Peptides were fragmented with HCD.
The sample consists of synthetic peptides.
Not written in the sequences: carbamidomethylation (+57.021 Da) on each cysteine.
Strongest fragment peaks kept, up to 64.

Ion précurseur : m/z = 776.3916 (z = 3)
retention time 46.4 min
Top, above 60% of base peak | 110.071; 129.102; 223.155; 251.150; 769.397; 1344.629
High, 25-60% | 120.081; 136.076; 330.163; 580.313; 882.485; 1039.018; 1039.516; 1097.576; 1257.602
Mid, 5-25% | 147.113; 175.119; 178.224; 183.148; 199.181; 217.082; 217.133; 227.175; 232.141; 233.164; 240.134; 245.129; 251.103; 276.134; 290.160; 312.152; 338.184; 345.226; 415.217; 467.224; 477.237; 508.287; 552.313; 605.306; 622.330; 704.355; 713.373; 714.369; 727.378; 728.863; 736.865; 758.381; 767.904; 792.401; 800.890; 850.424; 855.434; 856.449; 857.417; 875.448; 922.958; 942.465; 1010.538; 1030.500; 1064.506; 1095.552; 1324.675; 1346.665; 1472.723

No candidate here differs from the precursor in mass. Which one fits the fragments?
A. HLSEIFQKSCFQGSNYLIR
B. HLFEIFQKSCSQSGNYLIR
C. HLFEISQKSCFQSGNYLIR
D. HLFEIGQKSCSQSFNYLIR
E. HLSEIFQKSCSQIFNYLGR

HLSEIFQKSCSQIFNYLGR, listed as E. Matched b and y ions stand at 15 for A, 4 for B, 12 for C, 4 for D and 22 for E.

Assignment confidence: near certain
Assigned peaks:
251.150  b2
223.155  a2
110.071  imm H
1344.629  y11
769.397  y6
120.081  imm F
1039.516  b17-H2O++
882.485  y7
1097.576  y9
580.313  b5
1257.602  y10
136.076  imm Y
1039.018  y17++
330.163  internal LSE
622.330  y5
1472.723  y12
175.119  y1
855.434  b7
232.141  y2
727.378  b6
1010.538  y8
1095.552  y18++
467.224  b4
276.134  internal FQ
508.287  y4
217.082  internal SE
736.865  y12++
477.237  internal SEIF
338.184  b3
605.306  y5-NH3
1030.500  y17-NH3++
345.226  y3
312.152  internal LSE-H2O
552.313  a5
800.890  y13++